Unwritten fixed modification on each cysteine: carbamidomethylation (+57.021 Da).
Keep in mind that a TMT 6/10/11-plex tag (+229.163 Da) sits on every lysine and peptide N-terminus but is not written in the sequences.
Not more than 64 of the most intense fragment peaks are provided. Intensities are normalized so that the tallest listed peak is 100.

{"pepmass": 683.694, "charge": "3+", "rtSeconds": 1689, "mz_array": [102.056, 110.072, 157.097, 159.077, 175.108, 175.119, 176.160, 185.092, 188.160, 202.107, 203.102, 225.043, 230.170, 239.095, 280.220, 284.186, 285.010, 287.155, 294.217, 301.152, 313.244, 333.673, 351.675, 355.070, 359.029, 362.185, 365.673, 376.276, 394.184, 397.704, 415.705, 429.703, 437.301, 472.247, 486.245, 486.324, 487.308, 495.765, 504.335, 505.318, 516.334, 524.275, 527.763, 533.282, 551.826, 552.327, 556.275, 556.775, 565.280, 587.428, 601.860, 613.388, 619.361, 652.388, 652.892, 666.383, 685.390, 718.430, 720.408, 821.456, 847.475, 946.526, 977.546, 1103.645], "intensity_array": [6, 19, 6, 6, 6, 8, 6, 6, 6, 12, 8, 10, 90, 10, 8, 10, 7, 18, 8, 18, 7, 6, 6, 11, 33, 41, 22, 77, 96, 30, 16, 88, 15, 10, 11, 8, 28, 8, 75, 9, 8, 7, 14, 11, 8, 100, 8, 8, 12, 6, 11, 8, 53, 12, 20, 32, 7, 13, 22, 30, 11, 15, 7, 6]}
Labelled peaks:
376.276 → y1
504.335 → y2
619.361 → y3
720.408 → y4
821.456 → y5
977.546 → y7
301.152 → b3^2
365.673 → b4^2
394.184 → b5^2
429.703 → b6^2
486.245 → b7^2
565.280 → b9^2
486.324 → y2-H2O
487.308 → y2-NH3
527.763 → b8-H2O^2
556.275 → b9-H2O^2
157.097 → internal-GV
159.077 → internal-TG
175.108 → internal-TT-CO
185.092 → internal-TT-H2O
203.102 → internal-TT
102.056 → imm(E)
110.072 → imm(H)
230.170 → cleaved tag
556.775 → b9-H2O^2 13C
Potential peptides:
1) M(diox)AHEGALTGVTTDQK (prob. 0.90)
Calculated mass: 2048.0614 Da | Matched intensity: 56% | Taxon: Mus musculus | Measured neutral mass: 2048.060 Da | Residues the ladder does not order: M1-H3

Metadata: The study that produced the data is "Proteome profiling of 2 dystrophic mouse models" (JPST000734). Sample from Mus musculus. Experimental condition: strain: C57BL/6 background; material: tibialis anterior muscle; health: mixed: healthy and Duchenne muscular dystrophy models; multiplexed genotypes: wild type, mdx, mdx52 (3 mice each); fraction: IEF fraction 72. Proteins were digested with trypsin. Mass spectrometer: Q Exactive. Fragmentation method: HCD.